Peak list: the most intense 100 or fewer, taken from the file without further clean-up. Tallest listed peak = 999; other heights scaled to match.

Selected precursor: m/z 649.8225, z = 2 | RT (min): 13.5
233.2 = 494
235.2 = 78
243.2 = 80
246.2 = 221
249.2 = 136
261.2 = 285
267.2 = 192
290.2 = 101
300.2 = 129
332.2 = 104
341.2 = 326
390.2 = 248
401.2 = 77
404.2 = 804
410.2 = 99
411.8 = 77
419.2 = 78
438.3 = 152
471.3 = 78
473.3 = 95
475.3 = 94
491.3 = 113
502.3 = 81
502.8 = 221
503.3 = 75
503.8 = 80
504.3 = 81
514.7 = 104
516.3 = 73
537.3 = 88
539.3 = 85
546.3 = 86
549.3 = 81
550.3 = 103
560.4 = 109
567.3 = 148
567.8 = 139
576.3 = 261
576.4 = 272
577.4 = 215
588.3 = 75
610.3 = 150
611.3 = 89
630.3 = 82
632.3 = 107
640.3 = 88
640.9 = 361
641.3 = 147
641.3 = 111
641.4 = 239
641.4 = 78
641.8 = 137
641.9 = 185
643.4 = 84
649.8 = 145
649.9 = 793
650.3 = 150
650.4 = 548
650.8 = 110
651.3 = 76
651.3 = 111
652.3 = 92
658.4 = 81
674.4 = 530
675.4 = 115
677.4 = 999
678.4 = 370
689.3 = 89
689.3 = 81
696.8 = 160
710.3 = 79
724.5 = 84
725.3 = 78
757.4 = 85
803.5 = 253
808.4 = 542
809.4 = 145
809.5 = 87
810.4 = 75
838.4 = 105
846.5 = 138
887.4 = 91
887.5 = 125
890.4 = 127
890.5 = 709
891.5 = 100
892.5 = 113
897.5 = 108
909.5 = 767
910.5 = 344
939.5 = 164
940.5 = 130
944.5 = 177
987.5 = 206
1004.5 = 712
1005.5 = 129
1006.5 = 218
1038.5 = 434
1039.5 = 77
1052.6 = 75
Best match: FLETMTTTQAR
Confidence: 99%
PTMs: none; Elemental formula: C55H91N15O19S; Precursor error: -2.5 ppm; Intensity explained: 31%; Backbone bonds with an ion: 7 of 10; Protein: Protein SYG1 (SYG1, P40528); Protein positions: 244-254; Protein's organism: Saccharomyces cerevisiae; Observed mass: 1297.630 Da; Peptide ends: one end was not made by the enzyme; Residues the ladder does not order: F1-L2, T8-Q9, A10-R11
Matched peaks: 233.2 -> a2, 243.2 -> b2-18, 246.2 -> y2, 261.2 -> b2, 390.2 -> b3, 473.3 -> b4-18, 475.3 -> y4, 491.3 -> b4, 576.4 -> y5, 640.9 -> prec-18^2, 677.4 -> y6, 678.4 -> y6 M+1, 808.4 -> y7, 809.4 -> y7 M+1, 892.5 -> y8-17, 909.5 -> y8, 910.5 -> y8 M+1, 1038.5 -> y9, 1039.5 -> y9 M+1

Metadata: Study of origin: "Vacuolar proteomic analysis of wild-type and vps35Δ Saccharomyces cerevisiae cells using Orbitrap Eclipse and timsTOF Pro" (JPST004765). Sample organism: Saccharomyces cerevisiae. Conditions of this sample: strain: BY4741; material: isolated vacuoles; genotype: vps35 deletion; time: stationary phase. For digestion, trypsin was used. Fragments were measured at unit resolution, so match them within 0.5 m/z.